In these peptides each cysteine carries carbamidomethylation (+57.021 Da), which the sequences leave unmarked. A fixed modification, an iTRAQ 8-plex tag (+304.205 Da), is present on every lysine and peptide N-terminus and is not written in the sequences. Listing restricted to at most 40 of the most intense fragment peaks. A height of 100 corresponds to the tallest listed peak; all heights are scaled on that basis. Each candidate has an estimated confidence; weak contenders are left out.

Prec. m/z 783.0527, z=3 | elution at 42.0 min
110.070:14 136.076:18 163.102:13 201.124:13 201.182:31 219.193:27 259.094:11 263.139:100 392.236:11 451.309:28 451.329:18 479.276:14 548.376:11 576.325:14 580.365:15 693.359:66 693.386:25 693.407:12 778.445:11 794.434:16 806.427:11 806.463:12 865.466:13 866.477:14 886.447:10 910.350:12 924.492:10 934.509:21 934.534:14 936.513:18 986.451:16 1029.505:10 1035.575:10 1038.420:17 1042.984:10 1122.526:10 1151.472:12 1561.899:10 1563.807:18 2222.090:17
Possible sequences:
1. SSVDIQPEWNMHDQIPF [0.85]
2. something else [0.15]
Modified residues: only the fixed ones
Chemical formula: C98[13C]7H155N26[15N]O32S
Theoretical neutral mass: 2346.1257 Da
Matched intensity: 36%
Bond coverage: 7 of 16
Source protein: Eukaryotic translation initiation factor 3 subunit D (Ahy_A10g051089, A0A444WYH7)
Termini: one end was not made by the enzyme
Residues the ladder does not order: V3-D4, P7-Q14, P16-F17
Labelled peaks:
263.139	y2
693.359	b4
934.509	b6
986.451	b14++
110.070	imm H
479.276	b2
806.463	b5
392.236	b1
1042.984	b15++

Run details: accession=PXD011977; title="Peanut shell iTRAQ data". The sample material stems from Arachis hypogaea. Conditions of this sample: run type: fraction series; material: shell; extract: high-pH reversed-phase peptide fraction; itraq channels: mixed treatment conditions. The digestion used trypsin. Instrument used: TripleTOF 5600.